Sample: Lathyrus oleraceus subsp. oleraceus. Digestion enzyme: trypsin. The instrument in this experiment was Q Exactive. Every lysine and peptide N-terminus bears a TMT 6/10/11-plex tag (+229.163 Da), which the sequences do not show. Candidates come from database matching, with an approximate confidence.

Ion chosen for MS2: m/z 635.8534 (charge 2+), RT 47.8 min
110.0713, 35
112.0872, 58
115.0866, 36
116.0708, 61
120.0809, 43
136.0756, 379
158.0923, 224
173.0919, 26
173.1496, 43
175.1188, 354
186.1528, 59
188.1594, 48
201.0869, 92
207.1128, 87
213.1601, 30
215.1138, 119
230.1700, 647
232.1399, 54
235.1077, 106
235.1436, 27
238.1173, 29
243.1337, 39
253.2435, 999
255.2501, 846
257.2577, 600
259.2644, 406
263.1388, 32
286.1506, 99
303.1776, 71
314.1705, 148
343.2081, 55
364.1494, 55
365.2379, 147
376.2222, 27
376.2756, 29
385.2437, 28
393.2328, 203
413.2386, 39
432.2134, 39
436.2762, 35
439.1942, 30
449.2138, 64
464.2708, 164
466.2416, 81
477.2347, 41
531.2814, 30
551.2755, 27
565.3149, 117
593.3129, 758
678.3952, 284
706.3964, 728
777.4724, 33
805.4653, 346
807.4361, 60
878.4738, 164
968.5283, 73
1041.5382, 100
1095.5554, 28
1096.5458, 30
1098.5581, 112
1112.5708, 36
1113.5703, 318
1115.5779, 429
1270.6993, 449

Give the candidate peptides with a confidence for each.
- YAELVYAGR (very strong)

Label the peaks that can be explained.
- 175.12: y1
- 232.14: y2
- 303.18: y3
- 466.24: y4
- 565.31: y5
- 678.40: y6
- 807.44: y7
- 878.47: y8
- 393.23: b1
- 464.27: b2
- 593.31: b3
- 706.40: b4
- 805.47: b5
- 968.53: b6
- 158.09: y1-NH3
- 215.11: y2-NH3
- 286.15: y3-NH3
- 449.21: y4-NH3
- 365.24: a1
- 436.28: a2
- 777.47: a5
- 1270.70: precursor
- 173.09: internal AE-CO
- 201.09: internal AE
- 207.11: internal YA-CO
- 213.16: internal LV
- 235.11: internal YA
- 235.14: internal VY-CO
- 243.13: internal EL
- 263.14: internal VY
- 314.17: internal AEL
- 376.22: internal LVY
- 413.24: internal AELV
- 112.09: imm(R-NH3)
- 136.08: imm(Y)
- 230.17: tag ion

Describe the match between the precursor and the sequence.
Since the calculated m/z is 635.8533, the error works out to +0.2 ppm.

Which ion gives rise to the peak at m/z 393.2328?
The ion b1 gives the peak at m/z 393.2328; it corresponds to the first residue (Y), charge 1+.

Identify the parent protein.
argininosuccinate synthase (KIW84_042023, A0A9D4XBQ5, Pisum sativum), residues 386 to 394; the same sequence is also encoded elsewhere (other genes: 2).

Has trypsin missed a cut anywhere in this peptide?
The peptide contains none.